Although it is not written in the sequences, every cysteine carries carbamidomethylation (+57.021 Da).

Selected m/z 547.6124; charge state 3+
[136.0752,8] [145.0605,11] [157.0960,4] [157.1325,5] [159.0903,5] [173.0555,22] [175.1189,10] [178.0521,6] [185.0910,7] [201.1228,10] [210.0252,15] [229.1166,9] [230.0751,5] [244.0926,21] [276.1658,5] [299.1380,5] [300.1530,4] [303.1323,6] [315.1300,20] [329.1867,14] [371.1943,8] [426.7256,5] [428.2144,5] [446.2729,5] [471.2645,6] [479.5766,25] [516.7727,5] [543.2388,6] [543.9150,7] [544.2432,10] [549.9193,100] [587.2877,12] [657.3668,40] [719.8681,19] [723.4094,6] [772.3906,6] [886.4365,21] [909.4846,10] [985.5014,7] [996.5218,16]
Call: (carb)-EAALDIVNDPNGITR (confidence 90%)
Modifications: carbamylation on the N-terminus
Formula: C68H113N21O26
Calculated mass: 1639.8166 Da
Matched intensity: 40%
Bond coverage: 12 of 14
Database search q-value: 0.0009
Protein match: C-phycocyanin beta subunit (cpcB, Q54714)
Protein positions: 136-150
Protein's organism: Synechocystis sp.
What each peak is:
145.0605  a1
173.0555  b1
175.1189  y1
244.0926  b2
276.1658  y2
300.1530  internal ALD
315.1300  b3
329.1867  y6^2
371.1943  internal AALD
428.2144  b4
446.2729  y4
543.2388  b5
657.3668  y6
772.3906  y7
886.4365  y8
985.5014  y9

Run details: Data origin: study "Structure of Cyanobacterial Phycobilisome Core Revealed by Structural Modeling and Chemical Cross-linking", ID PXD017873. Sample origin: Synechocystis sp. PCC 6803 substr. GT-S. The study aims to model the structure of the cyanobacterial phycobilisome core and its coupling to the photosystems. Isolated phycobilisome core preparations were cross-linked with an isotope-coded cross-linker, and the cross-links were identified by mass spectrometry. The cross-link restraints were combined with homology modeling. Sample conditions: treatment: BS3 chemical cross-linking. The digest was prepared with trypsin. These spectra were measured on Q Exactive HF.